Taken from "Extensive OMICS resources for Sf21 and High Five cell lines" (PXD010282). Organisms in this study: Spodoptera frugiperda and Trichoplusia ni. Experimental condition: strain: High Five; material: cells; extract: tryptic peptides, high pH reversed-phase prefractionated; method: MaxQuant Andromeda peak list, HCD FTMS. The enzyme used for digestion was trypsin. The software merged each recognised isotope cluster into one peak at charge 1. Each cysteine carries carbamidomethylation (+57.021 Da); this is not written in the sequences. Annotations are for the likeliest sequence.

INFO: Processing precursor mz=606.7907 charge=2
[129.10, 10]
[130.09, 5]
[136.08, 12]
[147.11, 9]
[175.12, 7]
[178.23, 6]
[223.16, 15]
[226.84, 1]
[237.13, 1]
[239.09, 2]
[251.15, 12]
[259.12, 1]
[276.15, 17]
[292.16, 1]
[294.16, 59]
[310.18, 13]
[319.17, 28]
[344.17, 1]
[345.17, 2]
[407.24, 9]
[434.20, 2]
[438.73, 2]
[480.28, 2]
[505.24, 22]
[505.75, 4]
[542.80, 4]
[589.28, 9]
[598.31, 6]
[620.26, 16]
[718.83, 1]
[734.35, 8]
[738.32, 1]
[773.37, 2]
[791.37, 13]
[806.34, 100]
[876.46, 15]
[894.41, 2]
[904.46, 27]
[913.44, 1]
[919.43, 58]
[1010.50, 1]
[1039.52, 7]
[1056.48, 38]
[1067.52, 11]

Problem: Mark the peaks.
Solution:
129.10 → a2
175.12 → y1
223.16 → int(HI-CO)
237.13 → int(VH)
251.15 → int(HI)
276.15 → b3-H2O
294.16 → b3
319.17 → y3
407.24 → b4
434.20 → y4
505.24 → y5
620.26 → y6
806.34 → y7
894.41 → b8
919.43 → y8
1056.48 → y9

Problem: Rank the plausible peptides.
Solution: GVHIWDAN(deam)GSR
Estimated probability: 99%
Not ruled out: n/a

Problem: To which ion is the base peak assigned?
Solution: At m/z 806.34: y7, corresponding to the last 7 residues (WDANGSR), charge 1+.

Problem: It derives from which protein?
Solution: Thymidylate synthase (LOC113508501, A0A7E5X405, Trichoplusia ni), residues 91 to 101.

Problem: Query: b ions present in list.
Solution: b3, b4 and b8.